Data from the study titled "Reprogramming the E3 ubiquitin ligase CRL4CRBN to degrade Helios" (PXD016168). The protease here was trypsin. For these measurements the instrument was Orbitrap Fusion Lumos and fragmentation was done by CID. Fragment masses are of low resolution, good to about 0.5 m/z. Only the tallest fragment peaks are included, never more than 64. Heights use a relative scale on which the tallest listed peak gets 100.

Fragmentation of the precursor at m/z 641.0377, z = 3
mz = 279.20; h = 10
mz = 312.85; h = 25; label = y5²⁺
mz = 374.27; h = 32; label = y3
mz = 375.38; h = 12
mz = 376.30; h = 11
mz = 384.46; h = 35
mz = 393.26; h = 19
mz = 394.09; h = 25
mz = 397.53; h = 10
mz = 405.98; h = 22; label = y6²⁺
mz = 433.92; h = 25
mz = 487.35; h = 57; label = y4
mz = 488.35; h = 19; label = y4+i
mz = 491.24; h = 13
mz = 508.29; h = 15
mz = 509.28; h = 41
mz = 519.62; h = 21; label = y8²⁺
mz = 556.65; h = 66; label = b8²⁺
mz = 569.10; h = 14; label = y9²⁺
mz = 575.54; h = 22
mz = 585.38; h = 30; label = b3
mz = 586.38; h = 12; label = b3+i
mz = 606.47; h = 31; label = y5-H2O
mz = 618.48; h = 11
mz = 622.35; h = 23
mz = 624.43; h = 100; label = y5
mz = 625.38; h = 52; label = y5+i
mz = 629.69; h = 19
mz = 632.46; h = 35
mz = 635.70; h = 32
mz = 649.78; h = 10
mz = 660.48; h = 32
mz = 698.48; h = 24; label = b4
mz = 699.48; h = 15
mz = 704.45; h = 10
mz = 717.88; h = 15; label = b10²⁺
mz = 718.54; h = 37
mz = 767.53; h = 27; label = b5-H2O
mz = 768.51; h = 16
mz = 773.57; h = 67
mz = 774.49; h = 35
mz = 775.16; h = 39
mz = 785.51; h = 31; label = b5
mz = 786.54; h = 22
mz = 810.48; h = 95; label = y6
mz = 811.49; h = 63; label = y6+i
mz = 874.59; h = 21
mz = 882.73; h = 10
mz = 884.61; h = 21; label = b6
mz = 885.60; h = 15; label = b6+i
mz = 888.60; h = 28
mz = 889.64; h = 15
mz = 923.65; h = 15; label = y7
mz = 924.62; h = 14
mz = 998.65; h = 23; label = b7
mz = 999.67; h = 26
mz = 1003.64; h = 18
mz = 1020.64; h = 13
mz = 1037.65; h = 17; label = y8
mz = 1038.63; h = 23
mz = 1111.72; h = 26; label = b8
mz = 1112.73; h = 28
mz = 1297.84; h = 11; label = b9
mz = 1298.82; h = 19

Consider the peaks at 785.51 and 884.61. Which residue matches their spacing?
A difference of 99.10 is observed; it matches valine (V), residue mass 99.07.

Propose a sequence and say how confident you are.
[TMT6plex]-LNQLSVNLWHLAQR
Chance of being right: 99%

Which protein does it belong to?
VPS35 endosomal protein-sorting factor-like (VPS35L, Q7Z3J2), residues 909 to 922.

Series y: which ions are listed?
y3, y4, y5, y6, y7, y8 and y9.